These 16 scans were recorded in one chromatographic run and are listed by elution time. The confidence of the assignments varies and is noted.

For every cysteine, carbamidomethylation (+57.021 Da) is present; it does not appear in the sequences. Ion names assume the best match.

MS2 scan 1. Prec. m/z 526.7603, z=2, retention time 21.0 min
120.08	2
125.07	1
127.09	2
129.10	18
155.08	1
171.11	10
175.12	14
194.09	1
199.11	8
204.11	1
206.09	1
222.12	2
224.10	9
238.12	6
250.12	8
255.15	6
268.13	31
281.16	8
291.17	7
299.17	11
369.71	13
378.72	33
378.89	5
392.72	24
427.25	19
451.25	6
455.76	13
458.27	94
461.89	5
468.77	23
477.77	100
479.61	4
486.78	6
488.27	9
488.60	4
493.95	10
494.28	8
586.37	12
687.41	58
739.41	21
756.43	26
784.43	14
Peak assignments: a2 (171.11) | y1 (175.12) | b2 (199.11) | b3-H3PO4 (268.13) | y7-H3PO4++ (378.72) | y8-H3PO4++ (427.25) | y4 (458.27) | precursor-H3PO4++ (477.77) | y5 (586.37) | y6 (687.41) | y7-H3PO4 (756.43)
Possible peptides:
  TPS[Phospho]TKPSVR 98%
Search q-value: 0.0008

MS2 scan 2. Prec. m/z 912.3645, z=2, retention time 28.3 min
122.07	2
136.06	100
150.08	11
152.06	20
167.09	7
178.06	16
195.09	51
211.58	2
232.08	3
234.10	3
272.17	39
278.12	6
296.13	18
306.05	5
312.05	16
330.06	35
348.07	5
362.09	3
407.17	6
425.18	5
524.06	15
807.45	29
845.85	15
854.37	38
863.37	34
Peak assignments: a2 (167.09) | b2 (195.09) | y2 (272.17) | b3-H2O (278.12) | b3 (296.13) | b4-H2O (407.17) | b4 (425.18) | y7-H3PO4 (807.45) | precursor-H3PO4++ (863.37)
Possible peptides:
  GHTESCSCPLQQS[Phospho]PR 90%

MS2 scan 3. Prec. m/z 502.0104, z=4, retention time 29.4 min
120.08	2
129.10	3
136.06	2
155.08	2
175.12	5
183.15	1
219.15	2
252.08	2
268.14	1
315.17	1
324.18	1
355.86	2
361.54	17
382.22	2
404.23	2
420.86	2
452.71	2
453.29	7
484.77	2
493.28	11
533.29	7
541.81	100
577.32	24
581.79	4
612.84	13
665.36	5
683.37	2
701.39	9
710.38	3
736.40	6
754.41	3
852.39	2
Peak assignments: y1 (175.12) | y9+++ (361.54) | internal PQR (382.22) | y3 (404.23) | y8-NH3++ (484.77) | y8++ (493.28) | y9-NH3++ (533.29) | y9++ (541.81) | y10++ (577.32) | y11++ (612.84) | b7-H3PO4 (683.37) | y6 (701.39) | b8-H3PO4 (754.41) | b8 (852.39)
Possible peptides:
  KPLTS[Phospho]SSAAPQRPISTQR 35%
  KPLT[Phospho]SSSAAPQRPISTQR 20%
  KPLTSS[Phospho]SAAPQRPISTQR 20%
  KPLTSSS[Phospho]AAPQRPISTQR 10%

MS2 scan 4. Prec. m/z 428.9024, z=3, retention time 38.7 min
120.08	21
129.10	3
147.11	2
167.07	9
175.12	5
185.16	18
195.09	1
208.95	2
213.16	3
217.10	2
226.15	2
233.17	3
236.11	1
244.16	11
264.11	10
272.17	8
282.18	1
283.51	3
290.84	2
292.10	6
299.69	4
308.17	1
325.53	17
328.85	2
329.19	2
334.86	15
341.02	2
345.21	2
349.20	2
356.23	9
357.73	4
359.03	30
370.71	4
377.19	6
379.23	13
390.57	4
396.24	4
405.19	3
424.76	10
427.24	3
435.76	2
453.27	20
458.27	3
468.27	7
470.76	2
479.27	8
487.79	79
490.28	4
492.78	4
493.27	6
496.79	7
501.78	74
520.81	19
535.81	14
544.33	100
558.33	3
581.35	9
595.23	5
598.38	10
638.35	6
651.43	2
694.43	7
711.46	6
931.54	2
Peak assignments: y1 (175.12) | a2 (185.16) | internal GH (195.09) | b2 (213.16) | y2 (272.17) | b3-H3PO4 (282.18) | y5++ (299.69) | internal GHL (308.17) | y6++ (356.23) | precursor-H3PO4+++ (396.24) | y7++ (424.76) | y8++ (453.27) | y4-NH3 (468.27) | y9-H3PO4++ (487.79) | y10-H3PO4++ (544.33) | y5-NH3 (581.35) | y5 (598.38) | y6-NH3 (694.43) | y6 (711.46)
Possible peptides:
  VLS[Phospho]GHLLGRPR 99%
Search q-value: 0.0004

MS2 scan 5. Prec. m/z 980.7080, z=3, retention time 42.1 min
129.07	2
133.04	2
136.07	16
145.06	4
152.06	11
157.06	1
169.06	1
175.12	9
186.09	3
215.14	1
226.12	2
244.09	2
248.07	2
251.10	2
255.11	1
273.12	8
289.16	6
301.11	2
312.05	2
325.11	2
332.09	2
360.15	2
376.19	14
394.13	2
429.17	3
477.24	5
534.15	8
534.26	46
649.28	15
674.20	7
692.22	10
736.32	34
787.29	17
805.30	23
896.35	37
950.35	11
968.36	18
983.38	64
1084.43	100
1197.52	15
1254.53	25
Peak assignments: C(cam) immonium (133.04) | internal SG (145.06) | y1 (175.12) | internal GQ (186.09) | internal IT (215.14) | internal SC (248.07) | internal YS (251.10) | internal SGQ-H2O (255.11) | internal SGQ (273.12) | y2 (289.16) | y7-NH3++ (360.15) | y3 (376.19) | y4 (477.24) | y5 (534.26) | y6 (649.28) | b7-H3PO4 (692.22) | y7 (736.32) | b8-H3PO4 (805.30) | y8 (896.35) | b9-H3PO4 (968.36) | y9 (983.38) | y10 (1084.43) | y11 (1197.52) | y12 (1254.53)
Possible peptides:
  ASDS[Phospho]M[Oxidation]DSLYSGQSSSSGITSCSDGTSNR 30%
  ASDSM[Oxidation]DS[Phospho]LYSGQSSSSGITSCSDGTSNR 30%
  AS[Phospho]DSM[Oxidation]DSLYSGQSSSSGITSCSDGTSNR 30%

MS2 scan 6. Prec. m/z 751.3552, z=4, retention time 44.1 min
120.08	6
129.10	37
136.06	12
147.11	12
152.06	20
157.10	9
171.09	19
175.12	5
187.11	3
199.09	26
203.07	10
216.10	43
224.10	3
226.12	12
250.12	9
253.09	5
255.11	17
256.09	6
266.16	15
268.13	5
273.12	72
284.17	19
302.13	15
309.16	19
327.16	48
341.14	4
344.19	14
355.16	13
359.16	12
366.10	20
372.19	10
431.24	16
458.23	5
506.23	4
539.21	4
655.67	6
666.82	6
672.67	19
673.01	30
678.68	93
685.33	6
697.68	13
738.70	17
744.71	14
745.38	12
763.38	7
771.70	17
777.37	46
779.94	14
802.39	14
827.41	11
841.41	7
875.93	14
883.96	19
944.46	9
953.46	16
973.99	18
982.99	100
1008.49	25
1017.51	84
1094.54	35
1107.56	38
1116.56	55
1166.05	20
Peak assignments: F immonium (120.08) | y1 (147.11) | internal GV (157.10) | internal VS (187.11) | internal SD (203.07) | b2 (216.10) | b3-H2O (255.11) | b3-NH3 (256.09) | y2-H2O (266.16) | b3 (273.12) | y2 (284.17) | internal VSD (302.13) | a4 (344.19) | b4-NH3 (355.16) | internal GVSD (359.16) | internal PTS[Phospho] (366.10) | b4 (372.19) | y3 (431.24) | y16+++ (655.67) | y11++ (685.33) | y12++ (763.38) | y19+++ (777.37) | y13++ (827.41) | y14++ (883.96) | y16-H2O++ (973.99) | y16++ (982.99) | y17-H3PO4++ (1017.51) | y19-H3PO4++ (1116.56)
Possible peptides:
  TNGVSDVPTS[Phospho]PTLQRPTHMNQMVFHK 95%

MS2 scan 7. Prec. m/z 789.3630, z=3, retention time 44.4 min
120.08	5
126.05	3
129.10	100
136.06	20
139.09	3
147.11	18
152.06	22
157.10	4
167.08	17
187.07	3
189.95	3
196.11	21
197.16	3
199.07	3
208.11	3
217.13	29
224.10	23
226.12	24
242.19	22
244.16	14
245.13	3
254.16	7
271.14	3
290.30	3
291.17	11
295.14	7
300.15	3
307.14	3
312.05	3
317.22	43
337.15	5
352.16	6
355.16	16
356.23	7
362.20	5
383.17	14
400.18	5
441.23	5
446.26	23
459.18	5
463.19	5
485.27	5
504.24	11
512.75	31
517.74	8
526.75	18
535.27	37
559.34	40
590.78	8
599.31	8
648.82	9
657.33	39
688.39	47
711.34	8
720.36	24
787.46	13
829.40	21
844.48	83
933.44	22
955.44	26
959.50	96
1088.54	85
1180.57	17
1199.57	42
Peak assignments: y1-H2O (129.10) | y1 (147.11) | internal GV (157.10) | internal EG (187.07) | internal PQ (226.12) | b2 (242.19) | internal LEG (300.15) | y3 (317.22) | internal PQE-H2O (337.15) | internal PQE (355.16) | b3 (356.23) | y4 (446.26) | internal NENT (459.18) | b4 (485.27) | b10-H3PO4++ (526.75) | y5 (559.34) | b11-H3PO4++ (590.78) | b5 (599.31) | y12-NH3++ (648.82) | y12++ (657.33) | y6 (688.39) | y14-H3PO4++ (720.36) | y7 (787.46) | b7 (829.40) | y8 (844.48) | b9-H3PO4 (955.44) | y9 (959.50) | y10 (1088.54) | y11-NH3 (1199.57)
Possible peptides:
  IKNENTEGS[Phospho]PQEDGVELEGLK 99%
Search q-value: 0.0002

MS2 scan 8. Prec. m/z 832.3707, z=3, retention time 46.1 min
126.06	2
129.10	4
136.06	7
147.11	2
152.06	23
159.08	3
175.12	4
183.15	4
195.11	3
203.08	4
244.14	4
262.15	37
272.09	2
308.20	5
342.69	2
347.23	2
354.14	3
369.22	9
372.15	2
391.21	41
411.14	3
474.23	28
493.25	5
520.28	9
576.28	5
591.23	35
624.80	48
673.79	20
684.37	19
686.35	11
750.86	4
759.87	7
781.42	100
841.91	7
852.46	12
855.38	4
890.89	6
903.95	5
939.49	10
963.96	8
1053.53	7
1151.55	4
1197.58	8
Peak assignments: internal SA (159.08) | y1 (175.12) | internal PP (195.11) | y2 (262.15) | internal PPI (308.20) | y6++ (342.69) | y7++ (391.21) | b3 (411.14) | y4 (474.23) | internal PPIPD (520.28) | b5-H3PO4 (591.23) | y6 (684.37) | y7 (781.42) | y8 (852.46) | y19++ (903.95) | y9 (939.49) | y10 (1053.53) | y12 (1197.58)
Possible peptides:
  SRS[Phospho]PT[Phospho]PPSSAGLGSNSAPPIPDSR 70%
  S[Phospho]RSPT[Phospho]PPSSAGLGSNSAPPIPDSR 20%
  S[Phospho]RS[Phospho]PTPPSSAGLGSNSAPPIPDSR 5%

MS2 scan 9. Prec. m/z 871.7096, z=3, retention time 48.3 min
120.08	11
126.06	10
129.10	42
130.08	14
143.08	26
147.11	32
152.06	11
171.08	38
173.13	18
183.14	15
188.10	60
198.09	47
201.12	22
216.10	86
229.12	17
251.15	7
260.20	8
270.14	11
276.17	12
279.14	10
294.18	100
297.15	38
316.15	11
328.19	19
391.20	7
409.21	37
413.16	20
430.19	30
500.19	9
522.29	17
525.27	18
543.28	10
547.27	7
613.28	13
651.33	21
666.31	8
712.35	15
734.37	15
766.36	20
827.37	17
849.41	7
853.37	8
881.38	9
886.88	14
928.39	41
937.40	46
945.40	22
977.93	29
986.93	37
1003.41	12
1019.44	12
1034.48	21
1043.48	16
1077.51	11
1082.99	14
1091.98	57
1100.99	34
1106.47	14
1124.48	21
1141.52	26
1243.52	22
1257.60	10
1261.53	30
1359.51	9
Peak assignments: F immonium (120.08) | y1-H2O (129.10) | y1-NH3 (130.08) | y1 (147.11) | internal TV-CO (173.13) | a2 (188.10) | b2-H2O (198.09) | internal TV (201.12) | b2 (216.10) | internal DL (229.12) | internal HI (251.15) | y2-H2O (276.17) | y2 (294.18) | b3-H2O (297.15) | internal VDL (328.19) | y3-H2O (391.20) | y3 (409.21) | b4-NH3 (413.16) | b4 (430.19) | internal TTCH (500.19) | y4 (522.29) | b5-H2O (525.27) | b5 (543.28) | y5 (651.33) | y6 (766.36) | y7 (881.38) | y15-H3PO4++ (886.88) | y16-H3PO4++ (937.40) | y17-H3PO4++ (986.93) | y18-H3PO4++ (1043.48) | y19-H3PO4++ (1100.99) | y10-H3PO4 (1124.48) | b10 (1141.52) | y11-H3PO4 (1261.53) | y11 (1359.51)
Possible peptides:
  NTVDLVTTCHIHSS[Phospho]SDDEIDFK 40%
  NTVDLVTTCHIHS[Phospho]SSDDEIDFK 30%
  NTVDLVTTCHIHSSS[Phospho]DDEIDFK 25%

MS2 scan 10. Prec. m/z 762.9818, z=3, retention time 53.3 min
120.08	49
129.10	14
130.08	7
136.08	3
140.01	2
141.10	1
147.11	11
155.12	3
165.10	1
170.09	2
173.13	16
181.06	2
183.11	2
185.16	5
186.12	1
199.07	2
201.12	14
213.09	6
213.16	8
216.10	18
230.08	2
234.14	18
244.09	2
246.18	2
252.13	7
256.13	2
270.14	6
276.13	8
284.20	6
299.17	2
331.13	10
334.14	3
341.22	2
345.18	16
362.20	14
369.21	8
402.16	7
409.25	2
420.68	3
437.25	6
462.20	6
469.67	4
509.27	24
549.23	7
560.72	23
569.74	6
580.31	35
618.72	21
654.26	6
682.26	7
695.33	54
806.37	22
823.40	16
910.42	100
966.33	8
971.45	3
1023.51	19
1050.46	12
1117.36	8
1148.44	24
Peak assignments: F immonium (120.08) | y1-H2O (129.10) | y1-NH3 (130.08) | y1 (147.11) | a2 (173.13) | b2-H2O (183.11) | b2 (201.12) | y2 (234.14) | internal QD (244.09) | b3-H3PO4 (270.14) | internal FQ (276.13) | internal SQD (331.13) | internal DAF (334.14) | y3-NH3 (345.18) | y3 (362.20) | b4-H3PO4 (369.21) | internal SQDA (402.16) | internal QDAF (462.20) | y4 (509.27) | y5 (580.31) | y6 (695.33) | y7-NH3 (806.37) | y7 (823.40) | y8 (910.42) | y9 (1023.51) | b10 (1117.36)
Possible peptides:
  LSS[Phospho]VSSHDS[Phospho]GFISQDAFQSK 25%
  LSS[Phospho]VS[Phospho]SHDSGFISQDAFQSK 25%
  LSS[Phospho]VSS[Phospho]HDSGFISQDAFQSK 20%
  LSSVS[Phospho]SHDS[Phospho]GFISQDAFQSK 5%

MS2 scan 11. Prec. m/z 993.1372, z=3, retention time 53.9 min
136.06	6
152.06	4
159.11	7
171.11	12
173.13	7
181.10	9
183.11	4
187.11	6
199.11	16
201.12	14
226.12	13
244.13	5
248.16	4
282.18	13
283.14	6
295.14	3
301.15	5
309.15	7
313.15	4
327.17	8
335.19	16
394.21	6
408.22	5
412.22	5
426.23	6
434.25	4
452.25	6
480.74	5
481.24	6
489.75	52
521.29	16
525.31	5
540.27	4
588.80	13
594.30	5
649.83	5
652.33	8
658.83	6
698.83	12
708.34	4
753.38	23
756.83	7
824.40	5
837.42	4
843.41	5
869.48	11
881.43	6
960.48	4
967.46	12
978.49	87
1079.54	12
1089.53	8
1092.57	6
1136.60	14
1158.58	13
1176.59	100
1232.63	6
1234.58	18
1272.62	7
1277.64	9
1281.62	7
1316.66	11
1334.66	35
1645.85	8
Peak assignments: internal LG (171.11) | a2 (173.13) | internal PT-H2O (181.10) | b2-H2O (183.11) | internal SV (187.11) | internal PT (199.11) | b2 (201.12) | internal PQ (226.12) | internal SVG (244.13) | y2 (248.16) | b3-H2O (282.18) | internal TPQ-H2O (309.15) | internal TPQ (327.17) | y3 (335.19) | b5-H3PO4 (426.23) | y4 (434.25) | y9-H2O++ (480.74) | y9-NH3++ (481.24) | y9++ (489.75) | y5 (521.29) | y10++ (540.27) | y11++ (588.80) | y6 (652.33) | y13-H2O++ (658.83) | y7 (753.38) | b14-H2O++ (756.83) | b9-H3PO4 (869.48) | y8 (881.43) | precursor-H3PO4+++ (960.48) | b9 (967.46) | y9 (978.49) | y10 (1079.54) | y11-H2O (1158.58) | y11 (1176.59) | b12-H3PO4 (1234.58) | y12 (1277.64) | y13-H2O (1316.66) | y13 (1334.66) | y16 (1645.85)
Possible peptides:
  LSVGS[Phospho]VTSRPST[Phospho]PTLGTPTPQTMSVSTK 30%
  LSVGS[Phospho]VTSRPS[Phospho]TPTLGTPTPQTMSVSTK 15%
  LSVGSVTS[Phospho]RPST[Phospho]PTLGTPTPQTMSVSTK 15%
  LSVGSVT[Phospho]SRPST[Phospho]PTLGTPTPQTMSVSTK 10%

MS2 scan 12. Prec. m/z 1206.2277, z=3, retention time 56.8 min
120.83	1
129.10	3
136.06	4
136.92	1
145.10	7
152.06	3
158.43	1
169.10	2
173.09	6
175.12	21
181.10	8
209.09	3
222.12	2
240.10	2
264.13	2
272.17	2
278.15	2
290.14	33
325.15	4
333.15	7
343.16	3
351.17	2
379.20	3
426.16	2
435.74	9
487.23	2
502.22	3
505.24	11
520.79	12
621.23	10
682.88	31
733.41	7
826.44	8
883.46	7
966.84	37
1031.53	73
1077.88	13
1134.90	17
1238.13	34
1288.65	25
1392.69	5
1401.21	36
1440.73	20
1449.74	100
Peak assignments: a2 (145.10) | b2 (173.09) | y1 (175.12) | y2 (290.14) | b4-H3PO4 (343.16) | y6++ (379.20) | y7++ (435.74) | y4 (502.22) | y9++ (520.79) | b6-H3PO4 (621.23) | y12++ (682.88) | y13++ (733.41) | y15++ (826.44) | y16++ (883.46) | y19++ (1031.53) | y24++ (1238.13) | y25++ (1288.65) | y27-NH3++ (1392.69) | y27++ (1401.21) | y28-H2O++ (1440.73) | y28++ (1449.74)
Possible peptides:
  TAST[Phospho]PT[Phospho]PPQTGGGLEPQANGETPQVAVIVRPDDR 60%
  TAS[Phospho]TPT[Phospho]PPQTGGGLEPQANGETPQVAVIVRPDDR 30%
  TAS[Phospho]T[Phospho]PTPPQTGGGLEPQANGETPQVAVIVRPDDR 10%

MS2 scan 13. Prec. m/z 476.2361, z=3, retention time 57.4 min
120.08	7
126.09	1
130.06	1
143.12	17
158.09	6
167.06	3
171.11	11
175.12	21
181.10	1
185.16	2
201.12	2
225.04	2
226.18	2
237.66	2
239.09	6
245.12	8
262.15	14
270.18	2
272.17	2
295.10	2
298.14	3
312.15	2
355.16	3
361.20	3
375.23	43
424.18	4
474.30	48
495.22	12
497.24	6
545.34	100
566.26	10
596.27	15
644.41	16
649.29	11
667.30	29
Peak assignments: internal AV-CO (143.12) | y1-NH3 (158.09) | internal AV (171.11) | y1 (175.12) | internal LS (201.12) | y4++ (237.66) | y2-NH3 (245.12) | y2 (262.15) | internal VAV (270.18) | y3 (375.23) | y4 (474.30) | y5 (545.34) | y6 (644.41)
Possible peptides:
  TSS[Phospho]LDGAAVAVLSR 35%
  TS[Phospho]SLDGAAVAVLSR 35%
  T[Phospho]SSLDGAAVAVLSR 20%

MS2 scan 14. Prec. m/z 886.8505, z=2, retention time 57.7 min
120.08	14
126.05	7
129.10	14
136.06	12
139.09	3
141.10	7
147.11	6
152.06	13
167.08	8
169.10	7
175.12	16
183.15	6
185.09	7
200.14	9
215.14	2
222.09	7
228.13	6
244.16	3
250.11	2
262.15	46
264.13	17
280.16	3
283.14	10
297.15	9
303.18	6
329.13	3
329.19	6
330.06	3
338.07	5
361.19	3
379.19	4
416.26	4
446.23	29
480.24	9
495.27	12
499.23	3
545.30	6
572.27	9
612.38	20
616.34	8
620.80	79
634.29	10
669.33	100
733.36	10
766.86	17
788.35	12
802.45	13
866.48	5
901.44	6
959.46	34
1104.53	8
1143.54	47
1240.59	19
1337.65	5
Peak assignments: internal PS-H2O (167.08) | y1 (175.12) | internal PS (185.09) | y2 (262.15) | b3-H3PO4 (338.07) | internal PPPS (379.19) | y8++ (480.24) | y10++ (572.27) | y11++ (620.80) | y5 (634.29) | y12++ (669.33) | y6 (733.36) | y8 (959.46) | y10 (1143.54) | y11 (1240.59) | y12 (1337.65)
Possible peptides:
  S[Phospho]TS[Phospho]PPPSPEVWADSR 65%
  ST[Phospho]S[Phospho]PPPSPEVWADSR 15%
  S[Phospho]T[Phospho]SPPPSPEVWADSR 15%

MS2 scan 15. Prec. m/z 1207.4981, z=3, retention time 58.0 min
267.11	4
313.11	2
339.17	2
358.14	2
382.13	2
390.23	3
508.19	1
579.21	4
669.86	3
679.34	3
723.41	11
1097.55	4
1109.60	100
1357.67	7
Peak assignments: b4 (313.11) | internal PME (358.14) | b5-H3PO4 (382.13) | y4 (390.23) | y13++ (679.34) | y7 (723.41) | y11 (1097.55) | y13 (1357.67)
Possible peptides:
  [Gln->pyro-Glu]-QGSGS[Phospho]SQPMEVQEGYGFGSGDDPYSSAEPHVSGVK 25%
  [Gln->pyro-Glu]-QGSGSSQPMEVQEGYGFGS[Phospho]GDDPYSSAEPHVSGVK 15%
  [Gln->pyro-Glu]-QGSGSS[Phospho]QPMEVQEGYGFGSGDDPYSSAEPHVSGVK 10%
  [Gln->pyro-Glu]-QGSGSSQPMEVQEGY[Phospho]GFGSGDDPYSSAEPHVSGVK 10%

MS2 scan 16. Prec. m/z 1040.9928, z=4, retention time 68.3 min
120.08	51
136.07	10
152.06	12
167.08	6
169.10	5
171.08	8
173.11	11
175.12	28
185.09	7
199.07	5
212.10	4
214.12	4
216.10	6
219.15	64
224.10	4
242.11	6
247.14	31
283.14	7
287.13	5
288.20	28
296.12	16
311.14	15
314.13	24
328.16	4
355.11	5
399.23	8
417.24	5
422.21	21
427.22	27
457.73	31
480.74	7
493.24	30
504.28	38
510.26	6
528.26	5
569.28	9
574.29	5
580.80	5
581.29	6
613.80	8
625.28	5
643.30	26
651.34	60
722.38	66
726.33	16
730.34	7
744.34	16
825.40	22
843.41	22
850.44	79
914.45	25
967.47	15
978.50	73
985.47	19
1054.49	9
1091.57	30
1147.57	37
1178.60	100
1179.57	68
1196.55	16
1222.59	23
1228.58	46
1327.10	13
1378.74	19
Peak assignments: F immonium (120.08) | internal PS-H2O (167.08) | y1 (175.12) | internal PS (185.09) | internal QS (216.10) | a2 (219.15) | internal SPG-H2O (224.10) | internal SPG (242.11) | b2 (247.14) | internal AQS (287.13) | y2 (288.20) | internal PSE-H2O (296.12) | internal PSE (314.13) | internal QQA (328.16) | y3 (417.24) | internal PSEI (427.22) | y8-H2O++ (480.74) | y4 (504.28) | internal PSEIT (528.26) | y10-H2O++ (580.80) | y10-NH3++ (581.29) | y17+++ (643.30) | y5 (651.34) | y6 (722.38) | y15-H2O++ (843.41) | y7 (850.44) | y8 (978.50) | y9 (1091.57) | y10 (1178.60) | y22-H3PO4++ (1179.57) | y22++ (1228.58) | y24-H2O++ (1327.10) | y12 (1378.74)
Possible peptides:
  VFPSEITDTVAASTAQSPGM[Oxidation]NLSHS[Phospho]ASSLSLQQAFSELR 30%
  VFPSEITDTVAASTAQSPGM[Oxidation]NLS[Phospho]HSASSLSLQQAFSELR 25%
  VFPSEITDTVAASTAQSPGM[Oxidation]NLSHSAS[Phospho]SLSLQQAFSELR 25%

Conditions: The sample is from Homo sapiens. Urea lysis, trypsin digestion, Oasis HLB desalting, TiO2 phosphopeptide enrichment; LC-MS/MS on Dionex UltiMate 3000 with Q Exactive Plus, 60 min gradient, data-dependent HCD acquisition. Conditions of this sample: material: cancer cell line. The peptides come from proteins digested with trypsin. The experiment used Q Exactive Plus as its mass spectrometer.